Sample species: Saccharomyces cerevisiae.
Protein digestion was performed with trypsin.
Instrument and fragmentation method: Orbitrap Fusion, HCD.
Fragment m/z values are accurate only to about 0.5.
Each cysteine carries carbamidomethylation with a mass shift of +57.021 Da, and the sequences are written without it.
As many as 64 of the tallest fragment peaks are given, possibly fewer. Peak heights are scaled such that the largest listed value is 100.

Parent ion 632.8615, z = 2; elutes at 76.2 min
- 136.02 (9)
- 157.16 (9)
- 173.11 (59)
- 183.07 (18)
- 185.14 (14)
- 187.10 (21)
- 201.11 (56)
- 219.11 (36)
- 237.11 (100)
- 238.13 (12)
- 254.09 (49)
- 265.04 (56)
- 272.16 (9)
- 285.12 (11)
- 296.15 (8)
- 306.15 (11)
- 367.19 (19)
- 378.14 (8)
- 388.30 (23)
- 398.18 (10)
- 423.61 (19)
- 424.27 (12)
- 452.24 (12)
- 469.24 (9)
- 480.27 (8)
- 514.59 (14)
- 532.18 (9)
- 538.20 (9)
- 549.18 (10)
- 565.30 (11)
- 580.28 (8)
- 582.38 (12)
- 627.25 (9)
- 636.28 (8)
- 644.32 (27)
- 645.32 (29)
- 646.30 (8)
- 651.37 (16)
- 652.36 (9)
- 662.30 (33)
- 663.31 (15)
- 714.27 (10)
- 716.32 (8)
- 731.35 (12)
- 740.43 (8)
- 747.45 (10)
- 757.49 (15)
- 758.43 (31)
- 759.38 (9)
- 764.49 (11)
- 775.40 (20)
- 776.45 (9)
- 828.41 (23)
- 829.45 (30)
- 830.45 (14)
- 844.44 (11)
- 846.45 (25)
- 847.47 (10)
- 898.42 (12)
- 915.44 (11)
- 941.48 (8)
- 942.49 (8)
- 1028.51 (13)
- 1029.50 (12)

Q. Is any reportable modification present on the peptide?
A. None to report.

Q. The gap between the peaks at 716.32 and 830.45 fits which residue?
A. Taking the difference yields 114.13, in agreement with asparagine (N), residue mass 114.04.

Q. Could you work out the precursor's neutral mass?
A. Applying (m/z − 1.00728) × 2 yields 1263.708 Da.

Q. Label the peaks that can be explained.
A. y2 219.11 | y3 306.15 | y7 716.32 | y8 830.45 | b2 265.04 | b3 378.14 | b5 549.18 | b6 662.30 | b7 775.40 | b8 846.45 | y2-H2O 201.11 | b5-NH3 532.18 | b6-H2O 644.32 | b6-NH3 645.32 | b8-H2O 828.41 | b8-NH3 829.45 | b9-H2O 941.48 | b10-H2O 1028.51 | a2 237.11 | a7 747.45 | Y immonium 136.02 | b6-NH3 isotope 646.30 | b6 isotope 663.31 | b7 isotope 776.45 | b8 isotope 847.47

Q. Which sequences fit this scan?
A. TYIGNLLALSIS
Conf.: 99%